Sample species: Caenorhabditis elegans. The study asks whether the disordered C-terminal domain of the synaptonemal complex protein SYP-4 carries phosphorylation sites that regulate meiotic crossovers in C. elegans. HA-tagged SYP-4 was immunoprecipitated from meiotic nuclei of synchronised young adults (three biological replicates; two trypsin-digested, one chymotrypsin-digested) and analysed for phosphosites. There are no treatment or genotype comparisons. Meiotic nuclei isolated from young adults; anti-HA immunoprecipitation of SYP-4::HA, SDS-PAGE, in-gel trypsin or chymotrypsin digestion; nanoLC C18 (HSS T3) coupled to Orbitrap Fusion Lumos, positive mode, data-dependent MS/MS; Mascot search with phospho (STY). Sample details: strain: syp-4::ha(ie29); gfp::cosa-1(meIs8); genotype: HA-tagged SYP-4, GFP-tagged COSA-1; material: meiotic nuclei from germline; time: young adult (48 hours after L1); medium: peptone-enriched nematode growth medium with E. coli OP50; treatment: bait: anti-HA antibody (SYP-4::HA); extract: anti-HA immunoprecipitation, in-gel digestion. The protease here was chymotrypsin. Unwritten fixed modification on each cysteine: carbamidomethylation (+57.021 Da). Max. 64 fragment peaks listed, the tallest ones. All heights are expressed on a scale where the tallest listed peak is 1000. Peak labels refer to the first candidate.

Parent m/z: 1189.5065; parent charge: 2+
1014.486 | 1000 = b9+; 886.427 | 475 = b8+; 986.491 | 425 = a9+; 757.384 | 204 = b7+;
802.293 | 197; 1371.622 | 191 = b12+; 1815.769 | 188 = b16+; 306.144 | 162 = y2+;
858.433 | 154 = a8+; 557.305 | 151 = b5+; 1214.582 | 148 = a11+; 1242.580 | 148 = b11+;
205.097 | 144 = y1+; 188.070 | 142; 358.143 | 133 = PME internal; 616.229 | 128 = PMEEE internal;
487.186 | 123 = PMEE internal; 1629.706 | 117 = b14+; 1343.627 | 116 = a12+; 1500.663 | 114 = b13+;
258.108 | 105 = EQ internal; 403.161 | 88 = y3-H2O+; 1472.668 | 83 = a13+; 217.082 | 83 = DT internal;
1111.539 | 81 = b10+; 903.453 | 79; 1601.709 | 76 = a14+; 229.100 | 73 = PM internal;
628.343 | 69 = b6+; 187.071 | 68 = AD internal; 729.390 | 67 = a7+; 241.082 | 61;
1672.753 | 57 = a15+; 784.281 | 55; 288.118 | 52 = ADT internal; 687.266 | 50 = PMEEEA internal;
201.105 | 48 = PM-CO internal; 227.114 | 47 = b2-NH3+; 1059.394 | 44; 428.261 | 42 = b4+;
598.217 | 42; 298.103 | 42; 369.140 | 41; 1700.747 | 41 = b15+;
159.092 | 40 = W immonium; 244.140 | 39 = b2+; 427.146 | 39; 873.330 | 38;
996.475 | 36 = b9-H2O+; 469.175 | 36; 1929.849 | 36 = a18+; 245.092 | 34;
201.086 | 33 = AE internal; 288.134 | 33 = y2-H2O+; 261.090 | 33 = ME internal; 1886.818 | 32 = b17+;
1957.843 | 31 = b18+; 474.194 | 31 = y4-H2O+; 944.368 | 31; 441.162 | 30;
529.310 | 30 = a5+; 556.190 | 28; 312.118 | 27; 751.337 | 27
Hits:
#1 SRLAEAEEQPMEEEADAADTW, probability 0.99
Elemental formula: C98H148N26O41S
Precursor mass error: -1.3 ppm
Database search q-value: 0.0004
Protein: Nucleoporin NUP35 (npp-19, Q09601)
Position in protein: 180-200
Species: Caenorhabditis elegans
Cleavage: one end was not made by the enzyme